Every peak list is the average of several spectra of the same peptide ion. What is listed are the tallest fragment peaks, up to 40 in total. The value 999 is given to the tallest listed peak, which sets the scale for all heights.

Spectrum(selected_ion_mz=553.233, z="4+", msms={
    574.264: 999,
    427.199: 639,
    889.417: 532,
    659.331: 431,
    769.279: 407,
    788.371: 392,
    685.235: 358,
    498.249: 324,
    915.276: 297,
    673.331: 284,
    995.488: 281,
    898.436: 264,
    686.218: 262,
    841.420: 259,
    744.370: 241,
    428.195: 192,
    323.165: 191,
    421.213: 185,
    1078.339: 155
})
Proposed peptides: {"DNHDSAC[Carbamidomethyl]DYHPGPAVFHDR": "99%"}
Modified residues: carbamidomethylation on C7
Monoisotopic mass: 2208.9032 Da
Backbone bonds with an ion: 9 of 18
Peaks accounted for:
- internal PGPA, 323.165
- y7²⁺, 421.213
- y3, 427.199
- y3+i, 428.195
- y9²⁺, 498.249
- y4, 574.264
- y5, 673.331
- b12²⁺, 685.235
- y6, 744.370
- b14²⁺, 769.279
- y7, 841.420
- y8, 898.436
- b8, 915.276
- y9, 995.488
- b9, 1078.339

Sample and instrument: The sample was obtained from Zea mays. MS/MS fragmentation: CID.